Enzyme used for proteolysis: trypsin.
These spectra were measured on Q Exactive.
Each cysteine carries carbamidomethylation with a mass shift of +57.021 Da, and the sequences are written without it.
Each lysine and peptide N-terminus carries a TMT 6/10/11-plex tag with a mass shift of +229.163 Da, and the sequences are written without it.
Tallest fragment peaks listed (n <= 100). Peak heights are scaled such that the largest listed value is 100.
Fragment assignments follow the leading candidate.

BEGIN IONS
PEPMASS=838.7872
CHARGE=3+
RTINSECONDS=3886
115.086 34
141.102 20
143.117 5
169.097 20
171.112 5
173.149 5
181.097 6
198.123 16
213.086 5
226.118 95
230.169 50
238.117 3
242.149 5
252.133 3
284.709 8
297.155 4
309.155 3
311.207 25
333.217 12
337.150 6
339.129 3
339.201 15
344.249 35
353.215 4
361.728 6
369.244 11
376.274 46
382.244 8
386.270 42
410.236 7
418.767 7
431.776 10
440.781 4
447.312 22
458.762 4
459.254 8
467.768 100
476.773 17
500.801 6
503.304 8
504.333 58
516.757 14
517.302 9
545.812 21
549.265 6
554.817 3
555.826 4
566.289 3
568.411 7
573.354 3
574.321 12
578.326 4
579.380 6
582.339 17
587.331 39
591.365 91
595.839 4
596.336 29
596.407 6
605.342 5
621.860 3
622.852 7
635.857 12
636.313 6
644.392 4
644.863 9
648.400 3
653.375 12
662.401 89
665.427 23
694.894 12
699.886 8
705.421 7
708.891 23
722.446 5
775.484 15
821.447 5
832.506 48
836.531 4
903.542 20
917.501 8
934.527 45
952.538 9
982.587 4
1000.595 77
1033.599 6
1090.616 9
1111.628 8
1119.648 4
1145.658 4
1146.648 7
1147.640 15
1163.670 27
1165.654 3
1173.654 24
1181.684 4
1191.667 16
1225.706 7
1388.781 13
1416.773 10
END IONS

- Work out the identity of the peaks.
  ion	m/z
y1 +K	376.274
y2 +A	447.312
y3 +G	504.333
y4 +S	591.365
y5 +A	662.401
y6 +L	775.484
y7 +G	832.506
y8 +A	903.542
y9 +P	1000.595
y9++	500.801
y11 +PQ	1225.706
b1 +R	386.270
b3 +PL	596.407
b7++	516.757
b8++ +V	566.289
y4-H2O	573.354
y5-H2O	644.392
y9-H2O	982.587
y10-NH3	1111.628
y10-H2O++	555.826
b3-NH3	579.380
b4-H3PO4	665.427
b4-H3PO4++	333.217
b5-H3PO4	722.446
b5-H3PO4++	361.728
b7-H3PO4	934.527
b7-H3PO4++	467.768
b8-H3PO4	1033.599
b8-H3PO4++	517.302
b9-H3PO4	1090.616
b9-H3PO4++	545.812
b10-H3PO4	1191.667
b10-H3PO4++	596.336
b10-H2O++	636.313
b11-H3PO4++	644.863
b12-H3PO4	1416.773
b12-H3PO4++	708.891
b15-H3PO4++	821.447
a3	568.411
int. PA-CO	141.102
int. GL-CO	143.117
int. PA	169.097
int. GL	171.112
int. PQ-CO	198.123
int. PD	213.086
int. PQ	226.118
int. AGL	242.149
int. QPA	297.155
int. PAGL	339.201
int. PAGLA	410.236
cleaved tag	230.169

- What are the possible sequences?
  RPLS[+79.9663]GPDVGTPQPAGLASGAK
Confidence: high
Next best: none

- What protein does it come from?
  Serine/threonine-protein kinase PAK 4 (PAK4, O96013), residues 178 to 198.